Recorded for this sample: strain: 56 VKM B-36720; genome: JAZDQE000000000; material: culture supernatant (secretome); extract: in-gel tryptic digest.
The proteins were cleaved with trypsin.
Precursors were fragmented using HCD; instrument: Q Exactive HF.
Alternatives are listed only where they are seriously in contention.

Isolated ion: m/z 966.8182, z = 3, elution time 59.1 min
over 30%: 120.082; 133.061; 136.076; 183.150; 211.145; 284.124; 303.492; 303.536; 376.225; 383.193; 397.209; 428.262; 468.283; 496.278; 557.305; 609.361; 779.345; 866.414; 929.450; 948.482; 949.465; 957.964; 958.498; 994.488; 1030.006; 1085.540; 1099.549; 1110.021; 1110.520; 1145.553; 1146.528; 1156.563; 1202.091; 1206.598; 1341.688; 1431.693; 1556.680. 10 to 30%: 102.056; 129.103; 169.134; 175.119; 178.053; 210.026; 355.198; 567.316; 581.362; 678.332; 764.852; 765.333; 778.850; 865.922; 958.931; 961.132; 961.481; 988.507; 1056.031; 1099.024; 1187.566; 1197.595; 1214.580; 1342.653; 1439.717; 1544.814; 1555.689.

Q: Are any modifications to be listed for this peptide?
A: Yes, specifically carbamidomethylation on C8.

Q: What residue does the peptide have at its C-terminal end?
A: R = arginine.

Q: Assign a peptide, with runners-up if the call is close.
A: LPDAVIAC[Carbamidomethyl]AGGGSNAIGAFAHYIDEPGVR [very high, 99%]

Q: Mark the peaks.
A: 102.056 immonium E | 120.082 immonium F | 136.076 immonium Y | 175.119 y1 | 183.150 a2 | 211.145 b2 | 284.124 internal PDA | 383.193 internal PDAV | 397.209 b4 | 428.262 y4 | 468.283 a5 | 496.278 b5 | 557.305 y5 | 567.316 internal PDAVIA | 609.361 b6 | 948.482 y8 | 961.132 precursor-NH3³⁺ | 994.488 y20²⁺ | 1030.006 y21²⁺ | 1085.540 y9 | 1110.021 y22²⁺ | 1110.520 y22²⁺ isotope | 1202.091 y24²⁺ | 1431.693 y13